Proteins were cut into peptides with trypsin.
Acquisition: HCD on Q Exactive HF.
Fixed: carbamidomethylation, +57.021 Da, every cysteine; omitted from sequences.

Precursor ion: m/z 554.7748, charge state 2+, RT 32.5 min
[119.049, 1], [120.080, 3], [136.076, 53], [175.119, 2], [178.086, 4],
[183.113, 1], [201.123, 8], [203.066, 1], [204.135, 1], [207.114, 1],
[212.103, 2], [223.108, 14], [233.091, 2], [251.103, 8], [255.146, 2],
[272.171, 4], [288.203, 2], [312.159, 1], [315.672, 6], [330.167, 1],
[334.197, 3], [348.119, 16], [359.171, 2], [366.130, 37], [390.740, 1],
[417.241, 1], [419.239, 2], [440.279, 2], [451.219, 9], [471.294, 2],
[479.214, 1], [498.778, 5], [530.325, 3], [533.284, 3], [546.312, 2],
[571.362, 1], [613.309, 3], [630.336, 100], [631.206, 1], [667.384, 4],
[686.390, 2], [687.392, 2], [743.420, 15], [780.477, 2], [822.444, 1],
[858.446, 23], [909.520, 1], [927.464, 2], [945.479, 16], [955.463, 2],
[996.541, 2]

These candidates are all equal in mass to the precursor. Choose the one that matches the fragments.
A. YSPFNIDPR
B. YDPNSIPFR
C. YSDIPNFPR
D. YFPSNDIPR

Candidate C: YSDIPNFPR. How many b and y ions does each candidate match? 5 for A, 3 for B, 12 for C and 3 for D.

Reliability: confident
Fragment annotation:
| m/z | ion |
|---|---|
| 120.08 | F immonium |
| 136.08 | Y immonium |
| 175.12 | y1+ |
| 203.07 | internal SD |
| 212.10 | internal PN |
| 223.11 | a2+ |
| 233.09 | b2-H2O+ |
| 251.10 | b2+ |
| 255.15 | y2-NH3+ |
| 272.17 | y2+ |
| 315.67 | y5++ |
| 348.12 | b3-H2O+ |
| 359.17 | internal PNF |
| 366.13 | b3+ |
| 419.24 | y3+ |
| 451.22 | a4+ |
| 479.21 | b4+ |
| 533.28 | y4+ |
| 613.31 | y5-NH3+ |
| 630.34 | y5+ |
| 743.42 | y6+ |
| 858.45 | y7+ |
| 927.46 | y8-H2O+ |
| 945.48 | y8+ |
Likely interfering peptide: LSELHLELR (2+, m/z 555.32): b2+ 201.12, y2+ 288.20, b3+ 330.17, y5+ 667.38, y6+ 780.48, y7+ 909.52, y8+ 996.54